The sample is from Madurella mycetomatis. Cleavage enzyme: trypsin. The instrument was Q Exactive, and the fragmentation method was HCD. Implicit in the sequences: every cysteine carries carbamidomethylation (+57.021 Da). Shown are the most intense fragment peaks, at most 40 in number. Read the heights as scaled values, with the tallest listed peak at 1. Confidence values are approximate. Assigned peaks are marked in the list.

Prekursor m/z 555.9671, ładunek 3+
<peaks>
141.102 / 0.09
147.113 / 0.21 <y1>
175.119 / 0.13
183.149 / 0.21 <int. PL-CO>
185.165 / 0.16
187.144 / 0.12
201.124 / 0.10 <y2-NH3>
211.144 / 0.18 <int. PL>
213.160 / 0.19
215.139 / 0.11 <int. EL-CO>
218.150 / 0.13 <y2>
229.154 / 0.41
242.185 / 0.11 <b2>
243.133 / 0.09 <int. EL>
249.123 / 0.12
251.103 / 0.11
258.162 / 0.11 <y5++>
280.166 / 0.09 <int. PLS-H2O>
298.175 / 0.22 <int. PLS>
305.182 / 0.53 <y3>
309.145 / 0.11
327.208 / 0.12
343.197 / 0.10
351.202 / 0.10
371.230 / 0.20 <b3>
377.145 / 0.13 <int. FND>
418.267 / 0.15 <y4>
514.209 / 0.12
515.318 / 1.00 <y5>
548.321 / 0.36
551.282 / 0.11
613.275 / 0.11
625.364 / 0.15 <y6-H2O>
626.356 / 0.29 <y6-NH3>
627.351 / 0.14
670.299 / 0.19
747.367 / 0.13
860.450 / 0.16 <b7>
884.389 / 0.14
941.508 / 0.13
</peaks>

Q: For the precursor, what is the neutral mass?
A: The calculation (m/z − 1.00728) × 3 returns 1664.879 Da.

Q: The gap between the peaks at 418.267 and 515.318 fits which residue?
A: The step is 97.051; proline (P) has residue mass 97.053 and matches it.

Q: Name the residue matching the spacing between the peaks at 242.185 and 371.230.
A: The gap is 129.045, which matches glutamate (E), residue mass 129.043.

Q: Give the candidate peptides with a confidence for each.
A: LKELFNDYQPLSAK, firm, 99%

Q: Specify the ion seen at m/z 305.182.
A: The peak at m/z 305.182 comes from y3, that is, the last 3 residues (SAK), charge 1+.

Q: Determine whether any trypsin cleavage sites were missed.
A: Missed cleavage count: 1; located after K2.

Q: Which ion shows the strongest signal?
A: mz=515.318; ion=y5; description=the last 5 residues (PLSAK), charge 1+

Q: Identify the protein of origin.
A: Single-stranded TG1-3 DNA-binding protein (MMYC01_200135, A0A150ASG8), residues 256 to 269.